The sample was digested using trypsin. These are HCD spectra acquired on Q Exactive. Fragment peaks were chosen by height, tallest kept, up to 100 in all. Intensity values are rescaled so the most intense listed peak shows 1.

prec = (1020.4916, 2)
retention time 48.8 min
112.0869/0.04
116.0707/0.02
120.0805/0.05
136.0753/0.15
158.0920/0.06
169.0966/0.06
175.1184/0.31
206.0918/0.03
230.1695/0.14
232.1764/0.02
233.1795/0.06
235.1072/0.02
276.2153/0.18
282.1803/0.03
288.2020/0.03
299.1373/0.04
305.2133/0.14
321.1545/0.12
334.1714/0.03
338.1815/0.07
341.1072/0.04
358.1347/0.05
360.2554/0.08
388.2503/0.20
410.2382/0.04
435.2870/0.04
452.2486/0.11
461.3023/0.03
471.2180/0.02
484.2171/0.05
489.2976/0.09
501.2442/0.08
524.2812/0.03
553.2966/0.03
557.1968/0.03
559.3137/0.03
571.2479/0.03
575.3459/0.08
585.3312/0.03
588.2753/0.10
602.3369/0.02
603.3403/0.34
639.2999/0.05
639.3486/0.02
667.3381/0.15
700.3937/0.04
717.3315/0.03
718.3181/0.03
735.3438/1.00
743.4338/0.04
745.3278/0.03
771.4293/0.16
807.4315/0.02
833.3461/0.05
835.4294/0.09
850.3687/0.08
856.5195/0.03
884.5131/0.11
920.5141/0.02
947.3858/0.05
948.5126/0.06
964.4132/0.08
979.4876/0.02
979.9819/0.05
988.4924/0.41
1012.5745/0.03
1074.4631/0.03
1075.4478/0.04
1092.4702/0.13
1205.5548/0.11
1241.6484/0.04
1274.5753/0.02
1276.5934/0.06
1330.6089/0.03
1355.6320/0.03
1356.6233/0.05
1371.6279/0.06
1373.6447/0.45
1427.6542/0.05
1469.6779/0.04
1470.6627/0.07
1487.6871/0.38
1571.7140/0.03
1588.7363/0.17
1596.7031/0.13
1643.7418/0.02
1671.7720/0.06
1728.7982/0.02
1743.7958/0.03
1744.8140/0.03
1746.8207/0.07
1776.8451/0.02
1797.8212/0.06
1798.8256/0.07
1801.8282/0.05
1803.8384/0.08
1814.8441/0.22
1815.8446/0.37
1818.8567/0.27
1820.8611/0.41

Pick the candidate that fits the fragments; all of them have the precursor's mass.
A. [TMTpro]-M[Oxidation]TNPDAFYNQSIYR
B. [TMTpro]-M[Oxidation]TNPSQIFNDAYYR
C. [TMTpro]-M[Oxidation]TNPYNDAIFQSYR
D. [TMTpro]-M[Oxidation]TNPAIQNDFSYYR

Answer: D, [TMTpro]-M[Oxidation]TNPAIQNDFSYYR. Per candidate, the matched b and y ions number 9 for A, 11 for B, 9 for C and 18 for D.

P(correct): 0.99
Explained peaks:
112.0869  imm R-NH3
120.0805  imm F
136.0753  imm Y
158.0920  y_1-NH3
169.0966  int. PA
175.1184  y_1
235.1072  int. FS
282.1803  int. PAI
305.2133  intact tag
321.1545  y_2-NH3
338.1815  y_2
358.1347  int. QND
410.2382  int. PAIQ
452.2486  b_1
471.2180  int. IQND
484.2171  y_3-NH3
489.2976  b_2-CH4SO
501.2442  y_3
524.2812  int. PAIQN
553.2966  b_2
571.2479  y_4-NH3
588.2753  y_4
603.3403  b_3-CH4SO
639.3486  a_3
667.3381  b_3
700.3937  b_4-CH4SO
717.3315  y_5-H2O
718.3181  y_5-NH3
735.3438  y_5
771.4293  b_5-CH4SO
807.4315  a_5
833.3461  y_6-NH3
835.4294  b_5
850.3687  y_6
884.5131  b_6-CH4SO
920.5141  a_6
947.3858  y_7-NH3
948.5126  b_6
964.4132  y_7
988.4924  precursor-CH4SO^2+
1012.5745  b_7-CH4SO
1074.4631  y_8-H2O
1075.4478  y_8-NH3
1092.4702  y_8
1205.5548  y_9
1241.6484  b_9-CH4SO
1276.5934  y_10
1355.6320  y_11-H2O
1356.6233  y_11-NH3
1373.6447  y_11
1469.6779  y_12-H2O
1470.6627  y_12-NH3
1487.6871  y_12
1571.7140  y_13-NH3
1588.7363  y_13